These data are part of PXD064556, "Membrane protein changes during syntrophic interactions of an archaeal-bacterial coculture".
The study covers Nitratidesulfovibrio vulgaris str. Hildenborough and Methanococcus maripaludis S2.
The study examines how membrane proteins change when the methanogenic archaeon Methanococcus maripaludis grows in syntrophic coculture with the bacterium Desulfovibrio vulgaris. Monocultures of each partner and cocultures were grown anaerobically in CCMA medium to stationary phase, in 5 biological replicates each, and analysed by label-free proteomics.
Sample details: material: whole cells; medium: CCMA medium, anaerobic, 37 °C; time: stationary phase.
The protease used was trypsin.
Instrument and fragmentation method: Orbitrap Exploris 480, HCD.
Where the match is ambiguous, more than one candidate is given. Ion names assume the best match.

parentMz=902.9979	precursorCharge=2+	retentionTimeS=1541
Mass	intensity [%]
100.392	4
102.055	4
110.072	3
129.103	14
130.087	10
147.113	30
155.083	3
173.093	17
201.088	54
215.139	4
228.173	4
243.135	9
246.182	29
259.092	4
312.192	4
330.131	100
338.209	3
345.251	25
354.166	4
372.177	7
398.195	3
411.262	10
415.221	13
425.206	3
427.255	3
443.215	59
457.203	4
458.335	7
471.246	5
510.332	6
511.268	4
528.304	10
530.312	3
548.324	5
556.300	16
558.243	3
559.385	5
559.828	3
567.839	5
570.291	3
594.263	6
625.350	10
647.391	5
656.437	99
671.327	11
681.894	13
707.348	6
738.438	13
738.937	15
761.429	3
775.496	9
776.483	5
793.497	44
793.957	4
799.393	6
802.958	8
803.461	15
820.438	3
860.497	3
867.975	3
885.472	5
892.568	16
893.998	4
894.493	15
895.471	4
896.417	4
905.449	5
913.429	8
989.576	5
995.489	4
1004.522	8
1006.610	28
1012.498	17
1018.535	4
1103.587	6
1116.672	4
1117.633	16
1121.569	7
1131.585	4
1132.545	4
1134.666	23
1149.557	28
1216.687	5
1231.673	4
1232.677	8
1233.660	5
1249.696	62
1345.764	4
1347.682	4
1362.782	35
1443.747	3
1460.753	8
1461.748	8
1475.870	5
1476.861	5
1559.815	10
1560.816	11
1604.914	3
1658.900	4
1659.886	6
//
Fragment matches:
147.113 → y1
246.182 → y2
345.251 → y3
458.335 → y4
559.385 → y5
656.437 → y6
793.497 → y7
892.568 → y8
1006.610 → y9
1134.666 → y10
567.839 → y10^2
1249.696 → y11
625.350 → y11^2
1362.782 → y12
681.894 → y12^2
1475.870 → y13
738.438 → y13^2
1604.914 → y14
802.958 → y14^2
201.088 → b2
330.131 → b3
443.215 → b4
556.300 → b5
671.327 → b6
799.393 → b7
913.429 → b8
1012.498 → b9
1149.557 → b10
1460.753 → b13
1559.815 → b14
129.103 → y1-H2O
130.087 → y1-NH3
228.173 → y2-H2O
989.576 → y9-NH3
1117.633 → y10-NH3
1232.677 → y11-NH3
1345.764 → y12-NH3
793.957 → y14-H2O^2
425.206 → b4-H2O
173.093 → a2
415.221 → a4
528.304 → a5
1121.569 → a10
893.998 → precursor-H2O^2
894.493 → precursor-NH3^2
215.139 → int. TI
243.135 → int. EL
259.092 → int. EE
312.192 → int. PTI
354.166 → int. EEL-H2O
372.177 → int. EEL
411.262 → int. PTIV
457.203 → int. DQNV
471.246 → int. ELLD
510.332 → int. PTIVV
102.055 → imm E
110.072 → imm H
738.937 → y13^2 M+1
803.461 → y14^2 M+1
1461.748 → b13 M+1
1476.861 → y13 M+1
1560.816 → b14 M+1
Putative peptide: AEELLDQNVHPTIVVK (near certain, 99%)
Mods: none; Mass error: +4.5 ppm; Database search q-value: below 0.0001; Precursor neutral mass: 1803.981 Da